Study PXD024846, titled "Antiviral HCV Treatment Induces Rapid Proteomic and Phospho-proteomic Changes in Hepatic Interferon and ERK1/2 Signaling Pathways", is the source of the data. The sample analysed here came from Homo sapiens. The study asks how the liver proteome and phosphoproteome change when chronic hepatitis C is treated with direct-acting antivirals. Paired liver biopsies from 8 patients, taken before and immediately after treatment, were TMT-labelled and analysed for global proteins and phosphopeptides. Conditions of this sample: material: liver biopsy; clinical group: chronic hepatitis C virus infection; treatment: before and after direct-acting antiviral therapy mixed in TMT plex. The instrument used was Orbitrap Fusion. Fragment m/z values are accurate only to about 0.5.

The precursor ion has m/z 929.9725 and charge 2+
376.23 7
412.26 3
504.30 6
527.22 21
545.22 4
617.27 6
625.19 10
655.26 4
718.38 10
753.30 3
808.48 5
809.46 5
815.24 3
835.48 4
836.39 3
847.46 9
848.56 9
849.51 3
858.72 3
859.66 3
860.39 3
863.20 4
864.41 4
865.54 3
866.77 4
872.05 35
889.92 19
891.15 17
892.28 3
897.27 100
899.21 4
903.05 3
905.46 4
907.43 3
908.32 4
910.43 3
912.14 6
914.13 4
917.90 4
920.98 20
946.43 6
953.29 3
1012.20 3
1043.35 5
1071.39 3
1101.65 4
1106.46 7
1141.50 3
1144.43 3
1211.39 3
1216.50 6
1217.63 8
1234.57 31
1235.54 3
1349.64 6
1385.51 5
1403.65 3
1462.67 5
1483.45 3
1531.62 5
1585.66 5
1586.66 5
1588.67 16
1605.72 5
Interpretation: [+229.1629]-S[+79.9663]LDQC[+57.0215]VETLQK[+229.1629], probability 0.99
PTMs: a TMT 6/10/11-plex tag on the N-terminus, phosphorylation on S1, carbamidomethylation on C5 and a TMT 6/10/11-plex tag on K11
Mass error: -0.5 ppm
Measured neutral mass: 1857.930 Da
Order not fixed by the main ion series: none
Annotated peaks:
376.23 7 y1
412.26 3 b2-H3PO4
504.30 6 y2
527.22 21 b3-H3PO4
545.22 4 n/a
617.27 6 y3
625.19 10 b3
655.26 4 b4-H3PO4
718.38 10 y4
753.30 3 b4
808.48 5 n/a
809.46 5 n/a
815.24 3 b5-H3PO4
835.48 4 n/a
836.39 3 n/a
847.46 9 y5
848.56 9 n/a
849.51 3 n/a
858.72 3 n/a
859.66 3 n/a
860.39 3 n/a
863.20 4 n/a
864.41 4 n/a
865.54 3 n/a
866.77 4 n/a
872.05 35 n/a
889.92 19 n/a
891.15 17 n/a
892.28 3 n/a
897.27 100 n/a
899.21 4 n/a
903.05 3 n/a
905.46 4 n/a
907.43 3 n/a
908.32 4 n/a
910.43 3 n/a
912.14 6 n/a
914.13 4 n/a
917.90 4 n/a
920.98 20 precursor-H2O++
946.43 6 y6
953.29 3 n/a
1012.20 3 n/a
1043.35 5 b7-H3PO4
1071.39 3 n/a
1101.65 4 n/a
1106.46 7 y7
1141.50 3 b7
1144.43 3 b8-H3PO4
1211.39 3 n/a
1216.50 6 y8-H2O
1217.63 8 y8-NH3
1234.57 31 y8
1235.54 3 y8 M+1
1349.64 6 y9
1385.51 5 b10-H3PO4
1403.65 3 n/a
1462.67 5 y10
1483.45 3 b10
1531.62 5 n/a
1585.66 5 n/a
1586.66 5 n/a
1588.67 16 n/a
1605.72 5 n/a